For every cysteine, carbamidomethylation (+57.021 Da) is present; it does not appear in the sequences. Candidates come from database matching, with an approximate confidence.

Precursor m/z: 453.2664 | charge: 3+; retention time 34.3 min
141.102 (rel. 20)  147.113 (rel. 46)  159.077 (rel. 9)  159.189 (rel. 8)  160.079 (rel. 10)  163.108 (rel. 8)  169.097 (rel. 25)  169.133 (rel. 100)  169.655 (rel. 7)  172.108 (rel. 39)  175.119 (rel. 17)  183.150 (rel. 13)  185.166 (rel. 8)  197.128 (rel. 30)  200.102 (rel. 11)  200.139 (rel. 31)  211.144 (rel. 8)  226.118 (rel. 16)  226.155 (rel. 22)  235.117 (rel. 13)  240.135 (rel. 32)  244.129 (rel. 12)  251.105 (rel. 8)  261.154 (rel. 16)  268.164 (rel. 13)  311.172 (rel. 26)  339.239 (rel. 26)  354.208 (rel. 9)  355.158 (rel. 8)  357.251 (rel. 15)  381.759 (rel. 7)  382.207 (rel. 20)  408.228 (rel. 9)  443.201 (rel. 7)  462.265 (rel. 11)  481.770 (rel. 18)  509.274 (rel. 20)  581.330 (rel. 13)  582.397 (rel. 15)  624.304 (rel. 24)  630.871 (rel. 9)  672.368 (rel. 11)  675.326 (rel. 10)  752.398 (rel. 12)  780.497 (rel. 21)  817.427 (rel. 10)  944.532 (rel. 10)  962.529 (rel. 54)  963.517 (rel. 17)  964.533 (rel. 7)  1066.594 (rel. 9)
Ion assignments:
- y1 +K, 147.113
- y2 +N, 261.154
- y3 +F, 408.228
- y4 +T, 509.274
- y5 +D, 624.304
- y6 +K, 752.398
- y8 +PL, 962.529
- y8^2+, 481.770
- y10^2+ +AK, 581.330
- y11^2+ +V, 630.871
- b2 +PV, 197.128
- b3 +A, 268.164
- y2-NH3, 244.129
- y8-H2O, 944.532
- a2, 169.133
- int(PL-CO), 183.150
- int(AK), 200.139
- int(PL), 211.144
- int(KP), 226.155
- int(KPL), 339.239
Top candidate: PVAKPLKDTFNK
Chance of being right: 98%
Other contenders: none close
Monoisotopic mass: 1356.7765 Da
Precursor mass error: +0.6 ppm
Matched intensity: 53%
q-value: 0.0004
Observed mass: 1356.777 Da
Cleavage: one end was not made by the enzyme

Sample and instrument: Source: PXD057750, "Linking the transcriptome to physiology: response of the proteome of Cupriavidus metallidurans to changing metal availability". Taxonomy: Cupriavidus metallidurans CH34. Sample conditions: medium: Tris-buffered mineral salt medium with sodium gluconate. The digesting enzyme was trypsin. Instrument used: Orbitrap Exploris 480. Fragmentation used: HCD.